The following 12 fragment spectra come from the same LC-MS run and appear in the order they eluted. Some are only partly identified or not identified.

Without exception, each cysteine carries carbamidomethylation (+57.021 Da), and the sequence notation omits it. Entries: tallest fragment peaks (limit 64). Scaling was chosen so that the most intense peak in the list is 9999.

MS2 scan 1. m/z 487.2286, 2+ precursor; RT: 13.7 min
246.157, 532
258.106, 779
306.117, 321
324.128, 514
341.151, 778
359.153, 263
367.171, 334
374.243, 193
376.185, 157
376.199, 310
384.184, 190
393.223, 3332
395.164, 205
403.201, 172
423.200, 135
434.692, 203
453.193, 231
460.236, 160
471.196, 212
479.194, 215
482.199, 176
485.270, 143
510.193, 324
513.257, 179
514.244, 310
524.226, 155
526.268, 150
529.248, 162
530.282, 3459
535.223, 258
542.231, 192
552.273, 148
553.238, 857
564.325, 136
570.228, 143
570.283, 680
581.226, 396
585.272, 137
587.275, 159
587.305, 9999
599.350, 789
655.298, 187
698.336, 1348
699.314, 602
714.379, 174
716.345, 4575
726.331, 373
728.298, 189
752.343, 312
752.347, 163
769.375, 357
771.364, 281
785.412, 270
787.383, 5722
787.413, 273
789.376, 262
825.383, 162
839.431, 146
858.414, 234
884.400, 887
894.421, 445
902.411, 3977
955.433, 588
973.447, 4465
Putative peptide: ADAEGHFAR
ID confidence: 0.99
Bond coverage: 7 of 8
Cleavage: one end was not made by the enzyme
Peak labels:
y2	246.157
b3	258.106
int(EGH-H2O)	306.117
int(EGH)	324.128
y3-NH3	376.199
y3	393.223
int(AEGH)	395.164
int(EGHF)	471.196
y4-NH3	513.257
y4	530.282
a6	553.238
b6	581.226
y5	587.305
y6-H2O	698.336
y6-NH3	699.314
y6	716.345
b7	728.298
y7-H2O	769.375
y7	787.383
y8-H2O	884.400
y8	902.411
precursor	973.447

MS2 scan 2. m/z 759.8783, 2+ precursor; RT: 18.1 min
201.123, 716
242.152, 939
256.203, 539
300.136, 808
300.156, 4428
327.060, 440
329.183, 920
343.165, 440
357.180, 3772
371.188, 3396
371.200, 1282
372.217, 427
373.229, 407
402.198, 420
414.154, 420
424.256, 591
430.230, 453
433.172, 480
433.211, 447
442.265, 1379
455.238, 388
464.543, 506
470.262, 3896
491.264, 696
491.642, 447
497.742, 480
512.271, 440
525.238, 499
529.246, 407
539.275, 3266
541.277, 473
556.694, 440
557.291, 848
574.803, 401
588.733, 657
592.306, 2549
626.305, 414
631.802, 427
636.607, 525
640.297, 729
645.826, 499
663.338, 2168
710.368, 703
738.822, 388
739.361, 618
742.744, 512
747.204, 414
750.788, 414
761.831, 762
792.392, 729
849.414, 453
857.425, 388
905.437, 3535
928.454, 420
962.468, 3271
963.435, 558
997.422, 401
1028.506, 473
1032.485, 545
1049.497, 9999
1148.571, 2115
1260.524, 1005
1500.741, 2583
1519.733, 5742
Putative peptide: IDAAVSGGGQATSTQR
ID confidence: 0.99
Bond coverage: 9 of 15
Cleavage: one end was not made by the enzyme
Peak labels:
a2	201.123
int(AAV)	242.152
b3	300.156
int(AAVS)	329.183
int(DAAV)	357.180
b4	371.188
a5	442.265
b5	470.262
y4	491.264
b6-H2O	539.275
b6	557.291
y5	592.306
y14(2+)	645.826
y6	663.338
y9	905.437
y10	962.468
b12	1028.506
y11-NH3	1032.485
y11	1049.497
y12	1148.571

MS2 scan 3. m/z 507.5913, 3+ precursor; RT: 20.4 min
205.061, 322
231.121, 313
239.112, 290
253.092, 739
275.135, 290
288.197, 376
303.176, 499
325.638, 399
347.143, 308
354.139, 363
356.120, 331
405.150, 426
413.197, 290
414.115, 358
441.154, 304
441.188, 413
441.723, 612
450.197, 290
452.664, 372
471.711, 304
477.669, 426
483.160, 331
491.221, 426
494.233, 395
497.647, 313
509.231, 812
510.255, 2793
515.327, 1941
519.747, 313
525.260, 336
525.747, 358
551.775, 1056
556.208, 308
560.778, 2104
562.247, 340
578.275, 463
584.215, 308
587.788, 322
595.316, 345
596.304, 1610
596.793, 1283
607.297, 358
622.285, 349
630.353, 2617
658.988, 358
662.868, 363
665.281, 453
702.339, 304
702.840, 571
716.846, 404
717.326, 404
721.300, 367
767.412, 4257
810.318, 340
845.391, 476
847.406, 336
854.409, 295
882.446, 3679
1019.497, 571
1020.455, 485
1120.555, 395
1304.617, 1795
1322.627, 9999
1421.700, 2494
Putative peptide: VVMATHDHDLVQR
ID confidence: 0.99
Bond coverage: 10 of 12
Cleavage: one end was not made by the enzyme
Peak labels:
int(TH)	239.112
int(HD)	253.092
y2	303.176
int(THD)	354.139
int(MATH)	441.188
y7(2+)	441.723
y8(2+)	510.255
y4	515.327
y9-H2O(2+)	551.775
y9(2+)	560.778
y10-NH3(2+)	587.788
y10(2+)	596.304
y5	630.353
y12-H2O(2+)	702.339
y12-NH3(2+)	702.840
y6	767.412
y7	882.446
y8	1019.497
y9	1120.555
y11-H2O	1304.617
y11	1322.627
y12	1421.700

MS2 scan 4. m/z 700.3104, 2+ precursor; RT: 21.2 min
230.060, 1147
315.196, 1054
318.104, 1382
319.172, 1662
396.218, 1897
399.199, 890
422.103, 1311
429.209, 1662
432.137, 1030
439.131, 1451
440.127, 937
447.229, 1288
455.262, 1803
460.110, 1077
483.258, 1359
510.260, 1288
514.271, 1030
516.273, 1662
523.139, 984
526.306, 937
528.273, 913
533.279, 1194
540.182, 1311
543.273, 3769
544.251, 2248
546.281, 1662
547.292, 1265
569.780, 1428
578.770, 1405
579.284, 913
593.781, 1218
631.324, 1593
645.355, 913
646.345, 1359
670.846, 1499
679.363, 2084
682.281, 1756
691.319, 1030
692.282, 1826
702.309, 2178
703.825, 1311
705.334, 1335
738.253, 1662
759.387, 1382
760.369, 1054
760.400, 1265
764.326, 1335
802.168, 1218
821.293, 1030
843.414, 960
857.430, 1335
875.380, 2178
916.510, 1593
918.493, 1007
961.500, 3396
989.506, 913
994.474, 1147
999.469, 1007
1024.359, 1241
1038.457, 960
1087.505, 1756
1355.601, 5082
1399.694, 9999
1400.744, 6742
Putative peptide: CDYTTNVVQN[Deamidated]GK
ID confidence: 0.65
Other possibilities: CDYTTNVVQ[Deamidated]NGK, 0.15
Peak labels under the best match:
y4-H2O	429.209
b3	439.131
b4	540.182
y5	546.281
y6	645.355
precursor-H2O(2+)	691.319
b6-NH3	738.253
y7	759.387
y8-NH3	843.414
y9	961.500

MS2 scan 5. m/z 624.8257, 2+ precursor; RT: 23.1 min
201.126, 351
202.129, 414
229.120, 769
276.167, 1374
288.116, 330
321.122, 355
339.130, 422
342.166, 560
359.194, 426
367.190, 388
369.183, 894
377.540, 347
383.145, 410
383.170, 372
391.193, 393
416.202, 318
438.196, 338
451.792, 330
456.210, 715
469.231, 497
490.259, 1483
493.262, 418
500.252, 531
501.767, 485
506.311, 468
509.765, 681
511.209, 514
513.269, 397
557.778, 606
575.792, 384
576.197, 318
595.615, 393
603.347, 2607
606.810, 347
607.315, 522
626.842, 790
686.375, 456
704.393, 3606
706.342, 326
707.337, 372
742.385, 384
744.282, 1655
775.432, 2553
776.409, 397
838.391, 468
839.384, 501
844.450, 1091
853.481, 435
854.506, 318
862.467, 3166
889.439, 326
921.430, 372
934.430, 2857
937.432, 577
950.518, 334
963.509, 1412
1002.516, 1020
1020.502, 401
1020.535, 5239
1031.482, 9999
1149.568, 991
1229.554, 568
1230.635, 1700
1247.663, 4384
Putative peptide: VEGTSATIVDTR
ID confidence: 0.99
Bond coverage: 10 of 11
Cleavage: one end was not made by the enzyme
Peak labels:
a2	201.126
b2	229.120
y2	276.167
y3	391.193
b5-H2O	456.210
y4	490.259
y10-H2O(2+)	501.767
y5	603.347
y6	704.393
y7	775.432
y8-H2O	844.450
y8	862.467
y9	963.509
y10-H2O	1002.516
y10	1020.535
y11	1149.568

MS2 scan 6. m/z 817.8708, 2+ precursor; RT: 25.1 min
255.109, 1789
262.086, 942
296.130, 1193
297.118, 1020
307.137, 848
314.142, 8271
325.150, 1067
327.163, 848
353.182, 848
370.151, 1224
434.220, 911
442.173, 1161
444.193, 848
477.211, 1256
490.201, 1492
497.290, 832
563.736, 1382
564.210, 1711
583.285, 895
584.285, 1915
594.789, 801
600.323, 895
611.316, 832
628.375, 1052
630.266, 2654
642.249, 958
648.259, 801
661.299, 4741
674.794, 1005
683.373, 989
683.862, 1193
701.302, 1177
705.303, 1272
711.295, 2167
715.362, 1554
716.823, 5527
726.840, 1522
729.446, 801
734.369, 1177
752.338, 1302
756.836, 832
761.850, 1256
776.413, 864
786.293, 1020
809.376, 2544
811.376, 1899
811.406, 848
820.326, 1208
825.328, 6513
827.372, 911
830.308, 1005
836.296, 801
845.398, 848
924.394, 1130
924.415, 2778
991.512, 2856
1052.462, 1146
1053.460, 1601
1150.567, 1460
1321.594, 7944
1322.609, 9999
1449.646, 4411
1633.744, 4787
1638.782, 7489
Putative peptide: NAQPTAQVNFDNCR
ID confidence: 0.99
Bond coverage: 7 of 13
Cleavage: one end was not made by the enzyme
Peak labels:
b3-H2O	296.130
b3-NH3	297.118
b3	314.142
int(QPT)	327.163
y4	564.210
b6	583.285
int(PTAQVN)	611.316
y11(2+)	661.299
y5	711.295
y12-NH3(2+)	716.823
y13-NH3(2+)	752.338
y6	825.328
y7	924.394
y8	1052.462
y11	1321.594
y11 M+1	1322.609
y12	1449.646

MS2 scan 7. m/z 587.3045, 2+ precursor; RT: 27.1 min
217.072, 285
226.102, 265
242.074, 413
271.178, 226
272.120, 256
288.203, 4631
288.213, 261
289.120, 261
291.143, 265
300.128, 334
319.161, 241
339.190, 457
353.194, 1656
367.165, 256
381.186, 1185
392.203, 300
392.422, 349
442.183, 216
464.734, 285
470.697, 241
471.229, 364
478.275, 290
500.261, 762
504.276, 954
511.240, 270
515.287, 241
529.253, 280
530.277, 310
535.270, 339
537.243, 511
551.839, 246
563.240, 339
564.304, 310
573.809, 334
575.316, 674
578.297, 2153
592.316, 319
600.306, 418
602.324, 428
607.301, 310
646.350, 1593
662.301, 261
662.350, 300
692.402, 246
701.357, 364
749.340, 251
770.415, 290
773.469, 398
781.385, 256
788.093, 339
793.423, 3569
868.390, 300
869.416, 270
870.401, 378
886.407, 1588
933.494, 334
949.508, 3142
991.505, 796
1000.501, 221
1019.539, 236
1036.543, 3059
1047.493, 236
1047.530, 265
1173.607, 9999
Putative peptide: HSGVFAATDLR
ID confidence: 0.99
Bond coverage: 7 of 10
Cleavage: one end was not made by the enzyme
Peak labels:
y2-NH3	271.178
y2	288.203
b6-H2O(2+)	291.143
a4	353.194
b4	381.186
y4	504.276
y5	575.316
precursor-H2O(2+)	578.297
y6	646.350
y7	793.423
b9-H2O	868.390
b9	886.407
y9	949.508
y10	1036.543
precursor	1173.607

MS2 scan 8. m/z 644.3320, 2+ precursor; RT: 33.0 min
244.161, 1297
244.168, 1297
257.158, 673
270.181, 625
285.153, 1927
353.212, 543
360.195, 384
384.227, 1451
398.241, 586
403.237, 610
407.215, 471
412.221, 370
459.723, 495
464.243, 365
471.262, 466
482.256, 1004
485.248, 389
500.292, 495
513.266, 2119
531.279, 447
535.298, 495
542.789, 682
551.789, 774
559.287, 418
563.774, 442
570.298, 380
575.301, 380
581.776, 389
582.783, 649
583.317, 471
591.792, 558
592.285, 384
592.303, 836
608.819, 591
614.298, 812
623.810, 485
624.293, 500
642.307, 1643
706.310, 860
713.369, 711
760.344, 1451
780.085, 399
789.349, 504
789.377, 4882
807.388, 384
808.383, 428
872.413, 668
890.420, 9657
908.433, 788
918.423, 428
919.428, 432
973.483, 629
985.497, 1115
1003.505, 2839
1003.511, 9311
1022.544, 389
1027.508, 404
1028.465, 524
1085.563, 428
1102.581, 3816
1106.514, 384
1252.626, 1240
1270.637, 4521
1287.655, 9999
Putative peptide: no peptide assigned

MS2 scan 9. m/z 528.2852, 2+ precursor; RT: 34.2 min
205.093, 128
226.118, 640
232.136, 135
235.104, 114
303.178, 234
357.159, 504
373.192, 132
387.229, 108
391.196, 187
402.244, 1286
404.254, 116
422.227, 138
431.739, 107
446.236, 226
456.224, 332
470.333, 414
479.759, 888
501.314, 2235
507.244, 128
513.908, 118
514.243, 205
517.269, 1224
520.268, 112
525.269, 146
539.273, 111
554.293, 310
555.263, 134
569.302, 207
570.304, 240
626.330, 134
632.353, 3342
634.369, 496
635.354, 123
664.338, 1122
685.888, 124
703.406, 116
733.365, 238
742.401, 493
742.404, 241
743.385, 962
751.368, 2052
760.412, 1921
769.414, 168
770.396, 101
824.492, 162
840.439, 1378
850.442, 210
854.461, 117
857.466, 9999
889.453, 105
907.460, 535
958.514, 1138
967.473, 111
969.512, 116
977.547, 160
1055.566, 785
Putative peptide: PTPQMVVAGR
ID confidence: 0.99
Bond coverage: 7 of 9
Cleavage: one end was not made by the enzyme
Peak labels:
int(PQ)	226.118
y3	303.178
int(PQM)	357.159
y4	402.244
int(PQMV)	456.224
y9(2+)	479.759
y5	501.314
b5	555.263
int(PQMVVA)	626.330
y6	632.353
y7-NH3	743.385
y7	760.412
y8-NH3	840.439
y8	857.466
y9	958.514
precursor	1055.566

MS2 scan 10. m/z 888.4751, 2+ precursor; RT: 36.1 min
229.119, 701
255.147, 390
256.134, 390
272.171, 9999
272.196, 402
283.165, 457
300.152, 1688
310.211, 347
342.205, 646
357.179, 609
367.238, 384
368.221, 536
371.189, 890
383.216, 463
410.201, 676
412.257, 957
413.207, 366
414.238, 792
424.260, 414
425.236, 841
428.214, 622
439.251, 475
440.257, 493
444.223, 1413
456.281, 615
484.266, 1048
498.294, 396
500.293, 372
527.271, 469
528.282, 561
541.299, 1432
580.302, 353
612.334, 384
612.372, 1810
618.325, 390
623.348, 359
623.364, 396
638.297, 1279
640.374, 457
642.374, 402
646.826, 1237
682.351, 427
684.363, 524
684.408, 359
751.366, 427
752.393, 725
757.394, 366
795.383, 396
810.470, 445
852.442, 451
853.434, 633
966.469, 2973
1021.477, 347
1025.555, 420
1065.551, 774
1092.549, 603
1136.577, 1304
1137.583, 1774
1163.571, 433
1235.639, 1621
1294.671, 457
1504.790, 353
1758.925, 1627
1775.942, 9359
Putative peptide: LDLAAGVAVNTLGHGDPR
ID confidence: 0.99
Bond coverage: 12 of 17
Cleavage: one end was not made by the enzyme
Peak labels:
b2	229.119
y2-NH3	255.147
y2	272.171
int(DLA)	300.152
b3	342.205
int(DLAA)	371.189
y4	444.223
b6	541.299
a7	612.372
y12(2+)	618.325
y6	638.297
b7	640.374
y14(2+)	682.351
b9	810.470
y8	852.442
y9	966.469
b11	1025.555
y10	1065.551
y11	1136.577
y11 M+1	1137.583
y12	1235.639
b16	1504.790
precursor	1775.942

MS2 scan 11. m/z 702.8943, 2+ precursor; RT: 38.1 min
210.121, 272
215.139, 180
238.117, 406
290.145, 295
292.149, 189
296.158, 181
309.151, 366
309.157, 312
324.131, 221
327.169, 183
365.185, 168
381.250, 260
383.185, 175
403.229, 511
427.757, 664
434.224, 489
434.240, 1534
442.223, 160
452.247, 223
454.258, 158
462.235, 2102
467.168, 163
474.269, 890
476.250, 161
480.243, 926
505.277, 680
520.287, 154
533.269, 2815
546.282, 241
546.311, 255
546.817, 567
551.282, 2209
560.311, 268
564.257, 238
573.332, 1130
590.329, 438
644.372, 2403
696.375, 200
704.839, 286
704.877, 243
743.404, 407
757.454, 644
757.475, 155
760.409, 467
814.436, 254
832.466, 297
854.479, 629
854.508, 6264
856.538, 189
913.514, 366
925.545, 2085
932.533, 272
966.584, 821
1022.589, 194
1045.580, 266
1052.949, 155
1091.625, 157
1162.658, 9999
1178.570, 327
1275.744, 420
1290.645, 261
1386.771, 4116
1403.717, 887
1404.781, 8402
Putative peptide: ELAS[Dehydrated]PAPIAVAIDR
ID confidence: 0.90
Bond coverage: 12 of 13
Peak labels:
a2	215.139
int(AS[Dehydrated]P)	238.117
y2	290.145
b3-H2O	296.158
int(AS[Dehydrated]PA)	309.157
b4-H2O	365.185
int(PIAV)	381.250
b4	383.185
y3	403.229
y8(2+)	427.757
a5	452.247
b5-H2O	462.235
y4	474.269
b5	480.243
b6-H2O	533.269
y11(2+)	546.311
b6	551.282
y5	573.332
y6	644.372
b8-H2O	743.404
y7	757.454
b9-H2O	814.436
b9	832.466
y8	854.508
b10-H2O	913.514
y9	925.545
y10	1022.589
y11	1091.625
y12	1162.658
y13	1275.744
precursor	1404.781

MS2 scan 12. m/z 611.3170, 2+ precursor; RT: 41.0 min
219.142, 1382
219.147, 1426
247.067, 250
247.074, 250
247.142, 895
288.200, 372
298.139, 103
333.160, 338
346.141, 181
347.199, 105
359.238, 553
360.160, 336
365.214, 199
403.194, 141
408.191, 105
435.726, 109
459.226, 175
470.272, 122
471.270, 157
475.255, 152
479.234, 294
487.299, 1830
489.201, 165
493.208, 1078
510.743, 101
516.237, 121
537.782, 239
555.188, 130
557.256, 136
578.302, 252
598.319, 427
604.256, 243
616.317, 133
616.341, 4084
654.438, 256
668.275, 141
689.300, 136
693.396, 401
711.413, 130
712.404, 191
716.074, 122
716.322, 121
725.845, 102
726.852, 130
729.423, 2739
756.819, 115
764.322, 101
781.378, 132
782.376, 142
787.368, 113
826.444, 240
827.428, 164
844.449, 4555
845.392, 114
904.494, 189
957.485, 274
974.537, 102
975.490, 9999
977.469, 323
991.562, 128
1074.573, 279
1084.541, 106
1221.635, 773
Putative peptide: FVMDLEQALR
ID confidence: 0.99
Bond coverage: 8 of 9
Cleavage: one end was not made by the enzyme
Peak labels:
a2	219.147
int(MD)	247.074
b2	247.142
y2	288.200
int(VMD)	346.141
y3	359.238
int(MDL)	360.160
y6(2+)	365.214
int(VMDL)	459.226
y4-NH3	470.272
y4	487.299
int(MDLE)	489.201
b4	493.208
y9(2+)	537.782
y5-H2O	598.319
y5	616.341
y6-H2O	711.413
y6-NH3	712.404
y6	729.423
y7-H2O	826.444
y7-NH3	827.428
y7	844.449
b7-H2O	845.392
y8-H2O	957.485
y8	975.490
y9	1074.573

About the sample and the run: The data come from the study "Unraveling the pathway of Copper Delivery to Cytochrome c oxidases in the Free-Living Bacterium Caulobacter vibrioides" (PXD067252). The sample was sourced from Caulobacter vibrioides NA1000. The sample: strain: NA1000; material: whole cells. Proteolytic enzyme: trypsin. The measurements were made on timsTOF Pro.